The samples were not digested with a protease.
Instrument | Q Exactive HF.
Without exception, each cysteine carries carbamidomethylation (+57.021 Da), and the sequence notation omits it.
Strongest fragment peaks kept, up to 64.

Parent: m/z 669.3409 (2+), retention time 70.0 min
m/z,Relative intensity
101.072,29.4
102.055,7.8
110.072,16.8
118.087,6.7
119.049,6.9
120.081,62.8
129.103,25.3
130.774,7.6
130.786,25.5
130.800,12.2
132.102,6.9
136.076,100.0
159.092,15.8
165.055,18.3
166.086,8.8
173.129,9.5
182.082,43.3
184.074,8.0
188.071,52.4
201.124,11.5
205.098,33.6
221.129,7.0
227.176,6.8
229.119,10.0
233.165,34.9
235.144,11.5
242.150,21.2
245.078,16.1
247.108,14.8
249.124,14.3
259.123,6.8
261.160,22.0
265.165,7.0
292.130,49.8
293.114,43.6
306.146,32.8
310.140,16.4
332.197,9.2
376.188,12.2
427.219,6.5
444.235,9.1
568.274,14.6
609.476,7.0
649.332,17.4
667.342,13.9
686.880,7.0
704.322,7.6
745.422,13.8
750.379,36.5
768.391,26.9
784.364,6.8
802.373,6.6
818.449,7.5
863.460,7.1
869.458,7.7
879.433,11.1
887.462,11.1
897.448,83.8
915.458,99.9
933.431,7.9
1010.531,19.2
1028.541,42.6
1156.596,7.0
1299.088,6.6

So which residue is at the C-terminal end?
Tyrosine, written Y.

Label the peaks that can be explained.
[(182.082, "y1 +Y"), (310.140, "y2 +Q"), (568.274, "b5"), (667.342, "b6 +V"), (768.391, "b7 +T"), (915.458, "b8 +F"), (1028.541, "b9 +L"), (1156.596, "b10 +Q"), (292.130, "y2-18"), (293.114, "y2-17"), (649.332, "b6-18"), (750.379, "b7-18"), (897.448, "b8-18"), (1010.531, "b9-18"), (887.462, "a8"), (173.129, "int(TV-28)"), (201.124, "int(TV)"), (221.129, "int(TF-28)"), (233.165, "int(FL-28)"), (242.150, "int(LQ)"), (249.124, "int(TF)"), (261.160, "int(FL)"), (101.072, "imm(Q)"), (110.072, "imm(H)"), (120.081, "imm(F)"), (136.076, "imm(Y)")]

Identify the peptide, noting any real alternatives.
  LTDHTVTFLQY - confident, 99%